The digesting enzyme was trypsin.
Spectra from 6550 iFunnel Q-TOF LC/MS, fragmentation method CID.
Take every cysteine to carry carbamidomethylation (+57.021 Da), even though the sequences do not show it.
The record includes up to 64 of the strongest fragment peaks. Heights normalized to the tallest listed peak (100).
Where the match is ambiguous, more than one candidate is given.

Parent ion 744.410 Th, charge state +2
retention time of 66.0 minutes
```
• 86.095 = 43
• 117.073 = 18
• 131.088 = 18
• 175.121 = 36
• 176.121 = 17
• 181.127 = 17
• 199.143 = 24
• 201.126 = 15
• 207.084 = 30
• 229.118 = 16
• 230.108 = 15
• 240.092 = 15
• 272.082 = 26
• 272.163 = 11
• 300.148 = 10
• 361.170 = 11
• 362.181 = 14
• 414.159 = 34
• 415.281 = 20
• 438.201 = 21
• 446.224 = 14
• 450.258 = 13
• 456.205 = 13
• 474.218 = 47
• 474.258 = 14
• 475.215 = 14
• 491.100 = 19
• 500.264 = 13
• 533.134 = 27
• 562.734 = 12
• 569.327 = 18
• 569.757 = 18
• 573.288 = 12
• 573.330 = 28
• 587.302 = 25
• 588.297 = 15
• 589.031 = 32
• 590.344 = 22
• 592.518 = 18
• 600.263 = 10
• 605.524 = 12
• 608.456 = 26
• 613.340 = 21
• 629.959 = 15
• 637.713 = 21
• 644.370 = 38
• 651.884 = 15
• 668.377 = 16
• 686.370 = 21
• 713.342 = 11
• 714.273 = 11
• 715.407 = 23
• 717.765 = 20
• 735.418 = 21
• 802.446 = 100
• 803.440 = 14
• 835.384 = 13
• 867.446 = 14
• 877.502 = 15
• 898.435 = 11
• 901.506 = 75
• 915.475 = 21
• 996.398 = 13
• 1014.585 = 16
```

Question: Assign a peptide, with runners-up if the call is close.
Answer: ISDSALVSAAVLADR
Posterior probability: 0.99
Alternatives: -

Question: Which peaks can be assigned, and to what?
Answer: 175.12: y1+ +R, 573.33: y5+, 644.37: y6+ +A, 715.41: y7+ +A, 802.45: y8+ +S, 901.51: y9+ +V, 1014.59: y10+ +L, 474.22: b5+, 587.30: b6+ +L, 686.37: b7+ +V, 915.48: b10+ +SAA, 456.21: b5-H2O+, 446.22: a5+, 86.10: Imm-L/I

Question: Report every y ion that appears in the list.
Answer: y1, y5, y6, y7, y8, y9 and y10.

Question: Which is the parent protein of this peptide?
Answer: Chaperone protein (L484_013650, W9QX74, Morus notabilis), residues 461 to 475.

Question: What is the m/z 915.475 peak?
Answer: Peak at m/z 915.475, assigned b10+: the first 10 residues (ISDSALVSAA), charge 1+.

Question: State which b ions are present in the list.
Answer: b5, b6, b7 and b10.